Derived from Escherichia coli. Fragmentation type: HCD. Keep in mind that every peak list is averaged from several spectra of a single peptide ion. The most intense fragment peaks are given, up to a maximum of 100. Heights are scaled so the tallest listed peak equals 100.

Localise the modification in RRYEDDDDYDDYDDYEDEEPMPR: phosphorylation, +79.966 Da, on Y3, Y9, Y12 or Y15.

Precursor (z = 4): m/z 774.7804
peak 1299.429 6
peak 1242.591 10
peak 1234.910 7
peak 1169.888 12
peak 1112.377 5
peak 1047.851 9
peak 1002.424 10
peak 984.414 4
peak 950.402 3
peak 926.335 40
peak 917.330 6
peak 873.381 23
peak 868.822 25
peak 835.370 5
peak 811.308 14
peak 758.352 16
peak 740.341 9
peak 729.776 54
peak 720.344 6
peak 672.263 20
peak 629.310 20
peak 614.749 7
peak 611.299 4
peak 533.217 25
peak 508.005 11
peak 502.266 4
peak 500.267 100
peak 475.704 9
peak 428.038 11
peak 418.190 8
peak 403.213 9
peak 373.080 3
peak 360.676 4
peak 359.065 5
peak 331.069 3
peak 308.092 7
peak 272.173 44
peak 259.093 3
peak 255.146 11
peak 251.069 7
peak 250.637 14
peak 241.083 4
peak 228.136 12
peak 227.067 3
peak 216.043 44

ion(s): b12(2+) at 811.308 and b13(2+) at 868.822 | fits: Y15 | does not fit: Y12. The ions b11(2+) at 729.776, b13(2+) at 868.822 and b14(2+) at 926.335 fit Y15 and not Y9. Y15 accounts for b8(2+) at 533.217, b11(2+) at 729.776 and b14(2+) at 926.335, which Y3 cannot do. Y15 is the modified position, so the peptide reads RRYEDDDDYDDYDDY(ph)EDEEPMPR.

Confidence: 99%
Assignments: y4 (500.267); b11(2+) (729.776); immonium Y(ph) (216.043); y2 (272.173); b14(2+) (926.335); b8(2+) (533.217); b13(2+) (868.822); y7 (873.381); b10(2+) (672.263); y5 (629.310); y6 (758.352); y4(2+) (250.637); b12(2+) (811.308); b17(2+) (1169.888); y2-17 (255.146); y8 (1002.424); y6-18 (740.341); b7(2+) (475.704); b15(2+) (1047.851); y3 (403.213); b6(2+) (418.190); b9(2+) (614.749); b5 (720.344); b14-18(2+) (917.330); b16(2+) (1112.377); internal DY(ph) (359.065); b6 (835.370); y8-18 (984.414); y5-18 (611.299); b5(2+) (360.676); internal EE-18 (241.083); internal DY(ph)-28 (331.069); internal EE (259.093); b7 (950.402); internal Y(ph)E (373.080)